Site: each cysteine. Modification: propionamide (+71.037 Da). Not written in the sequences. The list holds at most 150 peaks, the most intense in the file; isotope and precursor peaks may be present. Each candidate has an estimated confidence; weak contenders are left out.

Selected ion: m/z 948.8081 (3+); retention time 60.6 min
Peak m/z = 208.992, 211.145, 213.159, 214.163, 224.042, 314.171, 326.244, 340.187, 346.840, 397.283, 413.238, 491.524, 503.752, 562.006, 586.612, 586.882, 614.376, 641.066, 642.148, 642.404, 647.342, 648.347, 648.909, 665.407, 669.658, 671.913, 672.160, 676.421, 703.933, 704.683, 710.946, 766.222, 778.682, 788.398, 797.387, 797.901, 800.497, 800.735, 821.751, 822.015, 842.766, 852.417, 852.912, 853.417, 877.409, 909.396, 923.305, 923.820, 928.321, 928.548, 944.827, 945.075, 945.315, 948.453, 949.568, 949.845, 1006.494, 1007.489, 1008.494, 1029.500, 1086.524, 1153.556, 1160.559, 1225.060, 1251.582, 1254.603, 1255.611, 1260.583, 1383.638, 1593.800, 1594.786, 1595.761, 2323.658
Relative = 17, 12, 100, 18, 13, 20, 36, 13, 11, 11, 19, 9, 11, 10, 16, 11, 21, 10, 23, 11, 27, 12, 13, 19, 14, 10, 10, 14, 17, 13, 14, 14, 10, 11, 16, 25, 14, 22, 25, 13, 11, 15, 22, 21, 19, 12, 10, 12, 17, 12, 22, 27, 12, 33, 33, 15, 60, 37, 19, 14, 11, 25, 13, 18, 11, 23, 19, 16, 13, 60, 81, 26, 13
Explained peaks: 213.159 b2, 1593.800 y13, 1006.494 y8, 1007.489 y8 M+1, 326.244 b3, 647.342 y5, 1153.556 y9, 1254.603 y10, 852.912 y14-NH3^2, 853.417 y14-NH3^2 M+1, 314.171 int LAE, 1255.611 y10 M+1, 1008.494 y8 M+2, 214.163 b2 M+1, 797.387 y13^2, 852.417 y14-H2O^2, 340.187 int PLE, 1383.638 y11, 648.347 y5 M+1, 397.283 b4, 1086.524 y18^2, 1251.582 y21-NH3^2, 788.398 y13-H2O^2, 503.752 y8^2
Possible identities: {"VILAEFDYTAQPLETFPFDQSKER": "high, 90%"}
Modified residues: none
Elemental formula: C131H194N30O41
Calculated monoisotopic mass: 2843.4018 Da
Intensity explained: 42%
Bond coverage: 10 of 23
Precursor neutral mass: 2843.402 Da

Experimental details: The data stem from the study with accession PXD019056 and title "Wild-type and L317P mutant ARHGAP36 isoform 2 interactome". Derived from Mus musculus. Sample details: strain: NIH-3T3; material: fibroblast cells; treatment: retroviral transduction of ARHGAP36-LAP; time: 24 hours after transduction; medium: DMEM with 10% calf serum; extract: LAP tandem affinity purification (anti-GFP and S-protein beads), on-bead digest. The proteins underwent trypsin digestion.